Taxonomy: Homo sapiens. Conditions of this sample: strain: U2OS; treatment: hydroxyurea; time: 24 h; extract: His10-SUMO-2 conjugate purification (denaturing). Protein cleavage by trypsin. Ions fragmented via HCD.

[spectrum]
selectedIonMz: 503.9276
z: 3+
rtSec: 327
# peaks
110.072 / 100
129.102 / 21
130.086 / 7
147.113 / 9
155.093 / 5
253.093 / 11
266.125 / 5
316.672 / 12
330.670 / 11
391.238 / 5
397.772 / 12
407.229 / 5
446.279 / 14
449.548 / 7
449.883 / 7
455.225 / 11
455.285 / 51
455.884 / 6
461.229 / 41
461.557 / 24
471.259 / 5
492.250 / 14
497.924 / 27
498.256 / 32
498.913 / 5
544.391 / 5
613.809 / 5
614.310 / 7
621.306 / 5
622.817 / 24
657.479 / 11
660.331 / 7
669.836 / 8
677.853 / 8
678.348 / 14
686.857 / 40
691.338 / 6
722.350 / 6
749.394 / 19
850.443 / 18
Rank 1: HQRTHTGERPYK
Chance of being right: 0.99
Error: +0.9 ppm | Matched intensity: 52% | Measured neutral mass: 1508.761 Da | Residues whose order the peaks leave open: R3-H5, G7-R9, P10-Y11
Fragment assignments: 110.072 -> immonium H; 686.857 -> y11^2+; 498.256 -> precursor-NH3^3+; 497.924 -> precursor-H2O^3+; 129.102 -> y1-H2O; 749.394 -> y6; 850.443 -> y7; 678.348 -> y11-NH3^2+; 330.670 -> b5^2+; 147.113 -> y1; 677.853 -> y11-H2O^2+; 130.086 -> y1-NH3; 660.331 -> b5; 614.310 -> y10-NH3^2+; 407.229 -> y3; 266.125 -> b2